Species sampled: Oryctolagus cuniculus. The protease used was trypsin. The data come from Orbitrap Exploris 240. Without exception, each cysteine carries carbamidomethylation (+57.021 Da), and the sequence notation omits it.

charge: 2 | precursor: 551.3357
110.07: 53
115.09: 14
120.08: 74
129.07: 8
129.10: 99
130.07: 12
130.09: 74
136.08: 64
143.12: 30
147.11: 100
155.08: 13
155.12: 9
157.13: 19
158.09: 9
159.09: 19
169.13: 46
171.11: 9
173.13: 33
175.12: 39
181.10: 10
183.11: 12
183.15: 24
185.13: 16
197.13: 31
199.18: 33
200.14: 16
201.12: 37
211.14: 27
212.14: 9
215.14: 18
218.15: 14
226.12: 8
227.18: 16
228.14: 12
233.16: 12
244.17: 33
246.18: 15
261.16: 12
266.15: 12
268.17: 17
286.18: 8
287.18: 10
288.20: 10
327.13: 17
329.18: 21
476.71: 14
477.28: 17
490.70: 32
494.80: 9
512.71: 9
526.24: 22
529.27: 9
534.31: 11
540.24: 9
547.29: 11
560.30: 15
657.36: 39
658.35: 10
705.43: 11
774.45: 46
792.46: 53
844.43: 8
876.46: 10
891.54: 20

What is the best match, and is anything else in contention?
LPVSAGAFLVK (prob. 99%)

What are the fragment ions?
120.08 (Imm-F); 129.10 (y1-18); 130.09 (y1-17); 147.11 (y1); 183.15 (a2); 211.14 (b2); 246.18 (y2); 494.80 (y10(2+)); 705.43 (y7); 774.45 (y8-18); 792.46 (y8); 891.54 (y9)